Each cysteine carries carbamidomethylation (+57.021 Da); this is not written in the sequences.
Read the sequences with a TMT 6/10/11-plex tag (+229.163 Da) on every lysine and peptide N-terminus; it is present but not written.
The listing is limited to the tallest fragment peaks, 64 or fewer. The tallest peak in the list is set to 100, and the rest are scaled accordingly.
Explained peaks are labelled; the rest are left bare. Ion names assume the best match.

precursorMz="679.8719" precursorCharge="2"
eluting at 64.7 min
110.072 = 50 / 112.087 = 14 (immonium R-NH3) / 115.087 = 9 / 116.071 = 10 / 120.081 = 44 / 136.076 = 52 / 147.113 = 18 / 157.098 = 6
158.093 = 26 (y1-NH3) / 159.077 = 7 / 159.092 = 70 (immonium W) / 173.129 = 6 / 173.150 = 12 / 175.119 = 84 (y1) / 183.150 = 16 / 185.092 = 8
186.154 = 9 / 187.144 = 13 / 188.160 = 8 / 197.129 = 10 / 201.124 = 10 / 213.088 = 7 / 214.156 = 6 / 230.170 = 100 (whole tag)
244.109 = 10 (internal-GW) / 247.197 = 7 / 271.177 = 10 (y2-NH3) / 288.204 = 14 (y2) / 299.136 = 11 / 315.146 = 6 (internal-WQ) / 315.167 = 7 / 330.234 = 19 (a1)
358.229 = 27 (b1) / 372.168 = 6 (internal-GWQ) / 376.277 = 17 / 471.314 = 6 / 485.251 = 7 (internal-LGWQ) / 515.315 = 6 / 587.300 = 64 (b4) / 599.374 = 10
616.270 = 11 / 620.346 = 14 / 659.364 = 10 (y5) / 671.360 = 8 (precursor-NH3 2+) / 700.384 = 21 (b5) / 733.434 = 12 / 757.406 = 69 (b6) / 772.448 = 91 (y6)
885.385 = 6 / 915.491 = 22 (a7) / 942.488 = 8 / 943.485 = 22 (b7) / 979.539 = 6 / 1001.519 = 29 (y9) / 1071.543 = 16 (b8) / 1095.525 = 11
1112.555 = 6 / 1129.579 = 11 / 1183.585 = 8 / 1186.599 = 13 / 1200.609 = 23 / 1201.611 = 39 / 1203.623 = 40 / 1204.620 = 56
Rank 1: QGGDLGWQIR (confident, 99%)
Mods: only the fixed ones; Molecular formula: C57[13C]4H96N17[15N]O17; Calculated monoisotopic mass: 1357.7305 Da; Precursor mass error: -0.9 ppm; Backbone bonds with an ion: 7 of 9; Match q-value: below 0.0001; Protein: Peptidyl-prolyl cis-trans isomerase (Dmel\CG11858, Q9VBU4); Position in protein: 77-86; Organism: Drosophila melanogaster; Residues whose order the peaks leave open: G2-D4

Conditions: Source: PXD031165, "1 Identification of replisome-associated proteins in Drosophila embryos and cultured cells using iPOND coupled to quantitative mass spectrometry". Species of origin: Drosophila melanogaster. The sample: extract: iPOND streptavidin pull-down of EdU-labelled nascent chromatin; multiplexed conditions: EdU pulse and thymidine chase replicates. enzyme=trypsin. Peptides were fragmented with HCD.